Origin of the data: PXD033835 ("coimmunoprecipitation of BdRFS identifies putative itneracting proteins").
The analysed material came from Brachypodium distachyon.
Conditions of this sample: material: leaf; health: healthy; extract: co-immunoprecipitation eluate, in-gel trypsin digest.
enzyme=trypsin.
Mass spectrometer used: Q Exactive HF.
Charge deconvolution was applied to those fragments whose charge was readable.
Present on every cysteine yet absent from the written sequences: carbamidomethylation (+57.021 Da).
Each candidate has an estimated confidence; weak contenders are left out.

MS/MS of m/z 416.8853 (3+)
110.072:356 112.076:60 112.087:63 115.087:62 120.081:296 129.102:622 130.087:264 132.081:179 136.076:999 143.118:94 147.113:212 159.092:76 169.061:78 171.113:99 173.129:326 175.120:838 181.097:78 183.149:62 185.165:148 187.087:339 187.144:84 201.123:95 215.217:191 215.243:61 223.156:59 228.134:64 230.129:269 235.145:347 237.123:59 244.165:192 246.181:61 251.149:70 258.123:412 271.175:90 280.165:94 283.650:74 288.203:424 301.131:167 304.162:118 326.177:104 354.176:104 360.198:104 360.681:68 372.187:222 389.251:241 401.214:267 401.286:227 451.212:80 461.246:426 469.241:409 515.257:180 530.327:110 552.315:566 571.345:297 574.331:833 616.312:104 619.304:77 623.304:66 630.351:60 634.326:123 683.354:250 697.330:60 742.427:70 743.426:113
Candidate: GKADPPMYTIR - firm, 99%
Modifications: none
Theoretical neutral mass: 1247.6332 Da
Explained intensity: 35%
Bonds covered: 7 of 10
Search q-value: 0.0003
Species: Brachypodium distachyon
Measured neutral mass: 1247.634 Da
Residues whose order the peaks leave open: G1-D4
Assigned peaks:
ion	m/z
R-NH3 immonium	112.087
b3-H2O++	120.081
Y immonium	136.076
y1+	175.120
y2-NH3+	271.175
b6++	283.650
y2+	288.203
b4-H2O+	354.176
b4+	372.187
y3+	389.251
b5+	469.241
y4+	552.315
y5+	683.354
b7+	697.330